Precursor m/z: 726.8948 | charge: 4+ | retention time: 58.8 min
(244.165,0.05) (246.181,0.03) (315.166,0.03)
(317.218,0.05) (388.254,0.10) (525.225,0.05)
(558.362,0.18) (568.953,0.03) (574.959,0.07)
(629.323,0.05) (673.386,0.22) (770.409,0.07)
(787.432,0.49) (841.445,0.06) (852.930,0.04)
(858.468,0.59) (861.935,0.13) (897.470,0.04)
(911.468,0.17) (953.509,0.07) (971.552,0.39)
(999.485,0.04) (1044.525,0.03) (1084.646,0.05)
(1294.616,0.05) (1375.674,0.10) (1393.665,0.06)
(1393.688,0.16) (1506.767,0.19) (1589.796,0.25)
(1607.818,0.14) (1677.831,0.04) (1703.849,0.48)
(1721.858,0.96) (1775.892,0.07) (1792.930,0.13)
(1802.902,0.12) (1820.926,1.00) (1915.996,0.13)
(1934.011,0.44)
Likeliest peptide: VKDFVASHDGHTVITNVLIANN[Deamidated]GIAAVK, probability 98%
Modified residues: deamidation on N22
Chemical formula: C129H210N36O40
Monoisotopic mass: 2903.5505 Da
Precursor error: -0.1 ppm
Intensity explained: 87%
Cleavages seen: 15 of 27
Source protein: Biotin carboxylase (SMACR_09567, A0A8S8ZG96)
Residues: 39-66
Taxon: Sordaria macrospora
Precursor neutral mass: 2903.550 Da
Assigned peaks: 246.181: y2, 315.166: int TNV, 317.218: y3, 388.254: y4, 558.362: y6, 673.386: y7, 770.409: y8-NH3, 787.432: y8, 841.445: y9-NH3, 858.468: y9, 971.552: y10, 999.485: b9, 1294.616: b12, 1375.674: b13-H2O, 1393.688: b13, 1506.767: b14, 1589.796: b15-H2O, 1607.818: b15, 1703.849: b16-H2O, 1721.858: b16, 1792.930: a17, 1802.902: b17-H2O, 1820.926: b17, 1915.996: b18-H2O, 1934.011: b18

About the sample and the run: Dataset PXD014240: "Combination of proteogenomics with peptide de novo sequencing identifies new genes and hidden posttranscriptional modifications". Sampled organism(s): Sordaria macrospora. Conditions of this sample: strain: R19027 (wild type); genotype: wild type; genome: PRJNA391581; material: mycelium; time: 7 days; medium: BMM liquid medium; method: trypsin digestion, pH 8. Enzyme: trypsin.